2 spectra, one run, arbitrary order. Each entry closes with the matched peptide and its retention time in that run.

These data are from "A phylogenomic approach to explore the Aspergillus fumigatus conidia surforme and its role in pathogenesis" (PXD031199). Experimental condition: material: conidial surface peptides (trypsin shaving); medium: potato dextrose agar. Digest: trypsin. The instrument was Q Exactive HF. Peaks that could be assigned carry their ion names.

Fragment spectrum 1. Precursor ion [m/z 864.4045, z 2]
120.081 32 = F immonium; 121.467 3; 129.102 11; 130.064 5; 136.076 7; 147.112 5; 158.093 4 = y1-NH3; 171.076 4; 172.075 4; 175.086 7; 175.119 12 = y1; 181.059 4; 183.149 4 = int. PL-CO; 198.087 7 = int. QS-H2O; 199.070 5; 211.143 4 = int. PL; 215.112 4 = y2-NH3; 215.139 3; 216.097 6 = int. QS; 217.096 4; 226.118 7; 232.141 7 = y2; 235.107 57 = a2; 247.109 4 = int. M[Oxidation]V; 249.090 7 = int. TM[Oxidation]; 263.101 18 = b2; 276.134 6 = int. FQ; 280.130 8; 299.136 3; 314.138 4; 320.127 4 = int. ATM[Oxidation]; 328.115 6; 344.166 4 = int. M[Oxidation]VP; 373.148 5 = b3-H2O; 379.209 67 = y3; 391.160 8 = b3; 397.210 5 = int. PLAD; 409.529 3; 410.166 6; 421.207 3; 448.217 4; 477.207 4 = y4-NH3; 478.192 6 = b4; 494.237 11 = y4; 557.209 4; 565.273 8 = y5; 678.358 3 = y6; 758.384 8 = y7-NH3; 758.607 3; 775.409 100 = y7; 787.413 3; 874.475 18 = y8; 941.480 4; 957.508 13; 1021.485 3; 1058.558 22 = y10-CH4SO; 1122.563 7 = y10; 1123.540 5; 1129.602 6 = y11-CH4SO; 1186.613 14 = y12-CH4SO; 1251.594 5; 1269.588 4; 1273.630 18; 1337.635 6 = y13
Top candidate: DFQSGATM[Oxidation]VPLADFGR - near certain, 99%
tR = 54.0 min

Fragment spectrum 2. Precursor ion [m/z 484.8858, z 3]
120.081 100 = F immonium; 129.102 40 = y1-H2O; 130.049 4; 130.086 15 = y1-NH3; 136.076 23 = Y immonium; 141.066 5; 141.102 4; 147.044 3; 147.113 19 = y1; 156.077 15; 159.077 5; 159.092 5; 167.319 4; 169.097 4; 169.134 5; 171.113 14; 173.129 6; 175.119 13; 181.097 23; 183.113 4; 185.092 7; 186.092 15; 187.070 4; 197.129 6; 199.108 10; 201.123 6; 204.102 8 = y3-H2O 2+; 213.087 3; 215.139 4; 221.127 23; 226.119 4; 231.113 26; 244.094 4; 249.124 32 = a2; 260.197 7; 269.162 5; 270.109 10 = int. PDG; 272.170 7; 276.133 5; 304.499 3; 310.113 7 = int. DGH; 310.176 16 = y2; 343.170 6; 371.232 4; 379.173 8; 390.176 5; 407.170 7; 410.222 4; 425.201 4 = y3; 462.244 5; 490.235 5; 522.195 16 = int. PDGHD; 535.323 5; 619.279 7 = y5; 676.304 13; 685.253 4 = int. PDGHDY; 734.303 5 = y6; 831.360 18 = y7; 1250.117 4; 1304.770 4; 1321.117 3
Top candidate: EFPTFPDGHDYK - near certain, 99%
tR = 46.3 min